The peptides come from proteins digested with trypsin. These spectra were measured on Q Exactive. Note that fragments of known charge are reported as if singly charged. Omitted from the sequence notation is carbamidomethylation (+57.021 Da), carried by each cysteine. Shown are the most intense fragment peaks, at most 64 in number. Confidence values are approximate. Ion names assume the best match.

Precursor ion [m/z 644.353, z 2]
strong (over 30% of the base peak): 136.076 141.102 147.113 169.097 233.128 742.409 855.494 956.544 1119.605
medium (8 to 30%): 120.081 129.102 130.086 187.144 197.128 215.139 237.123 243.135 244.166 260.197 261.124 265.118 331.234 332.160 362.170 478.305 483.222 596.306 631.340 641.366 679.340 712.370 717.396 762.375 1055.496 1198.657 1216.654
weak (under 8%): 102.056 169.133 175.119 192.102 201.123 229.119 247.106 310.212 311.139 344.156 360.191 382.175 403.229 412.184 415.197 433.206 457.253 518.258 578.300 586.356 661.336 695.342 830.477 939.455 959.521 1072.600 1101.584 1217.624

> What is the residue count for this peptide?
The peptide has 11 residues.

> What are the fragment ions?
147.113 [y1], 260.197 [y2], 331.234 [y3], 478.305 [y4], 641.366 [y5], 742.409 [y6], 855.494 [y7], 956.544 [y8], 1119.605 [y9], 1216.654 [y10], 169.097 [b2], 332.160 [b3], 433.206 [b4], 129.102 [y1-H2O], 130.086 [y1-NH3], 1101.584 [y9-H2O], 1198.657 [y10-H2O], 415.197 [b4-H2O], 939.455 [b8-H2O], 141.102 [a2], 187.144 [internal TL-CO], 197.128 [internal TL-H2O], 215.139 [internal TL], 233.128 [internal PY-CO], 237.123 [internal YT-CO], 247.106 [internal YT-H2O], 261.124 [internal PY], 265.118 [internal YT], 311.139 [internal YF], 362.170 [internal PYT], 382.175 [internal YFA], 412.184 [internal TYF], 483.222 [internal TYFA], 120.081 [imm(F)], 136.076 [imm(Y)]

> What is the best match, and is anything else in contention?
APYTLTYFAIK (confidence 99%)

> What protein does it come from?
Glutathione S-transferase (gstp1.1, Q50LC6), residues 2 to 12.

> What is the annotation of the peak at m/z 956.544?
Ion y8 is the peak at m/z 956.544: the last 8 residues (TLTYFAIK), charge 1+.

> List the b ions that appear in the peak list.
b2, b3 and b4.

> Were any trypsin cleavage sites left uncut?
None present.